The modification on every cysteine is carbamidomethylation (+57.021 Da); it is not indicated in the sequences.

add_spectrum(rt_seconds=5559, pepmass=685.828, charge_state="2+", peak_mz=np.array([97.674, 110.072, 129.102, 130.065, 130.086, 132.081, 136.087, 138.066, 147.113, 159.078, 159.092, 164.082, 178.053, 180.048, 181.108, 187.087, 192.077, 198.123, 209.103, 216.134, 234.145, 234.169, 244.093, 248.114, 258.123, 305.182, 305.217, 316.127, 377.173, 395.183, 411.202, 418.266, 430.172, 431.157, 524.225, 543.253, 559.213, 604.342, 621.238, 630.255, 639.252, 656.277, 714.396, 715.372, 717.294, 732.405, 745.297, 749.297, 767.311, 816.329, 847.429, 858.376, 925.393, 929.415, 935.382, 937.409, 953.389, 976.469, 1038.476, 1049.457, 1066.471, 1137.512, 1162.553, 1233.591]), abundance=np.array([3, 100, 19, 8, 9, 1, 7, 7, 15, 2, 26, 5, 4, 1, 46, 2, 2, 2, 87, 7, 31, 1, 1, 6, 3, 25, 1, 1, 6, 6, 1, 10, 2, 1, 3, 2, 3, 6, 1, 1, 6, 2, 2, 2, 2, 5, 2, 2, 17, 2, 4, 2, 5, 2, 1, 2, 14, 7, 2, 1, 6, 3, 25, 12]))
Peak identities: Imm-H = 110.072; b2 = 209.103; a2 = 181.108; y2 = 234.145; Imm-W = 159.092; y9 = 1162.553; y3 = 305.182; y1-H2O = 129.102; b6 = 767.311; y1 = 147.113; b7 = 953.389; y10 = 1233.591; y4 = 418.266; y1-NH3 = 130.086; y8 = 976.469; y2-H2O = 216.134; b8 = 1066.471; b3-H2O = 377.173; y5 = 604.342; b5 = 639.252; b3 = 395.183; a7 = 925.393; y6 = 732.405; y7 = 847.429; b9 = 1137.512; b4 = 524.225; int. WEDQ = 559.213; int. AW = 258.123; int. DQW = 430.172; b6-H2O = 749.297; y6-NH3 = 715.372; int. DQWL = 543.253; int. AS = 159.078; y6-H2O = 714.396; a8 = 1038.476; b5-H2O = 621.238; b7-H2O = 935.382; int. DQ = 244.093; int. WED = 431.157; int. WE = 316.127
Suggested sequence: HAWEDQWLASK, almost certain, 99%
Molecular formula: C63H87N17O18
Theoretical neutral mass: 1369.6415 Da
Share of listed intensity explained: 89%
Backbone bonds with an ion: 10 of 10
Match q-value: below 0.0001
From protein: Uncharacterized protein (LtaPh_2206691, A0A640KGV0)
Order not fixed by the main ion series: none

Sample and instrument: Species in the dataset: Leishmania tarentolae and Trypanosoma cruzi cruzi. The protein sample was treated with trypsin for digestion. Fragmentation was carried out by HCD, with Q Exactive as the instrument.